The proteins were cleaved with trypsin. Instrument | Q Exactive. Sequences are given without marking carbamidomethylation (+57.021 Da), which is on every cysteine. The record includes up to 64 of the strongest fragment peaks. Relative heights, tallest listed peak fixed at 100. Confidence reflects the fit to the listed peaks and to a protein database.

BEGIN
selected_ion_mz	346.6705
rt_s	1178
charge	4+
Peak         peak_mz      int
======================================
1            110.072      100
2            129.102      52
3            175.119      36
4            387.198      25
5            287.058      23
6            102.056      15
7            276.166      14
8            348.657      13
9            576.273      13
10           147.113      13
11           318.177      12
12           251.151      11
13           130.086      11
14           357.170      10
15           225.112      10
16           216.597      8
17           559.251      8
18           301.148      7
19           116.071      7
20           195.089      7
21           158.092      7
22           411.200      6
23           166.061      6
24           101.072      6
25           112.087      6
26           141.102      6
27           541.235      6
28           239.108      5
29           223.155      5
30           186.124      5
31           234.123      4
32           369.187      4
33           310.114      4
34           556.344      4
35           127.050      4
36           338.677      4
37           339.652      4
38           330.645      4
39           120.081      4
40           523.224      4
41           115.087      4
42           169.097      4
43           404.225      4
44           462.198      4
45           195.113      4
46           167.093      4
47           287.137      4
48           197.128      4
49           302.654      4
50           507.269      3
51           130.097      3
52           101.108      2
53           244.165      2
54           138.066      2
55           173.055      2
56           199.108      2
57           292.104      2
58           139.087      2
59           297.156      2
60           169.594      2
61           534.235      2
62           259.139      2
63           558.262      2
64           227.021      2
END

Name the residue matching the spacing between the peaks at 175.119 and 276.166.
gap=101.047; residue=threonine (T); residue mass=101.048

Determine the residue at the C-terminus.
Arginine (R).

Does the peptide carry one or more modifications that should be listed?
No, there is none to report.

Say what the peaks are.
y1 +R 175.119
y2 +T 276.166
y3 +Q 404.225
y5 +GD 576.273
y6++ +H 357.170
b2 +KG 186.124
b3 +D 301.148
y1-NH3 158.092
y2-NH3 259.139
y3-NH3 387.198
y5-NH3 559.251
y6-NH3++ 348.657
b2-NH3 169.097
b4-H2O 411.200
a1 101.108
int HG-CO 167.093
int GD 173.055
int HG 195.089
int LH-CO 223.155
int LH 251.151
int HGD 310.114
imm Q 101.072
imm E 102.056
imm H 110.072
imm R-NH3 112.087

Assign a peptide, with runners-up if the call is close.
KGDQELHGDQTR [0.99]

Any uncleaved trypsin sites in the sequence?
1, on the C-terminal side of K1.